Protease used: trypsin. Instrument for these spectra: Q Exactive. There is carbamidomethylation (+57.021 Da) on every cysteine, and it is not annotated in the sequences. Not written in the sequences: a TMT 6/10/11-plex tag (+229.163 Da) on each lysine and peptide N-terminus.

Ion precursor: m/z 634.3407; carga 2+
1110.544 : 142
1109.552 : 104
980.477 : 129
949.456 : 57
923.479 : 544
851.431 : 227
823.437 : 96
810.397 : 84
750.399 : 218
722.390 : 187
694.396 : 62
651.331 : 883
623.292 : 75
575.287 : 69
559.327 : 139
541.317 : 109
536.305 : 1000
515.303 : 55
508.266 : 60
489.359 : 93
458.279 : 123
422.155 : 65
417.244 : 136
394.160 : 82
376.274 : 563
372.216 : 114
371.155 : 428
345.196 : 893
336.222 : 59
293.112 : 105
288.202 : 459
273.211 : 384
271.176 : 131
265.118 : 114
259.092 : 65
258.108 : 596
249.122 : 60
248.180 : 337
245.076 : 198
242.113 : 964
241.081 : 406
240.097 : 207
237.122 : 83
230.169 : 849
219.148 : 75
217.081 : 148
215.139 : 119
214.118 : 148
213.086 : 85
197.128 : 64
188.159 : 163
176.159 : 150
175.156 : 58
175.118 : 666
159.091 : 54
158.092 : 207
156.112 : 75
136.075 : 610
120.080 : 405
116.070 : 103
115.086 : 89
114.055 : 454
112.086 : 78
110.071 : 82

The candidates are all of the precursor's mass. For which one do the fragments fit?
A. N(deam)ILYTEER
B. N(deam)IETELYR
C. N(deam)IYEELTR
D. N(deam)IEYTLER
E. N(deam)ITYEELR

N(deam)ITYEELR, option E. Matching the b and y ions to the spectrum gives 5 for A, 5 for B, 6 for C, 8 for D and 11 for E.

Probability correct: 99%
Annotation: 175.118 [y1]; 288.202 [y2]; 417.244 [y3]; 810.397 [y6]; 923.479 [y7]; 345.196 [b1]; 458.279 [b2]; 559.327 [b3]; 722.390 [b4]; 851.431 [b5]; 980.477 [b6]; 158.092 [y1-NH3]; 271.176 [y2-NH3]; 541.317 [b3-H2O]; 694.396 [a4]; 823.437 [a5]; 394.160 [int(TYE)]; 422.155 [int(YEE)]; 112.086 [Imm-R-NH3]; 136.075 [Imm-Y]; 230.169 [cleaved tag]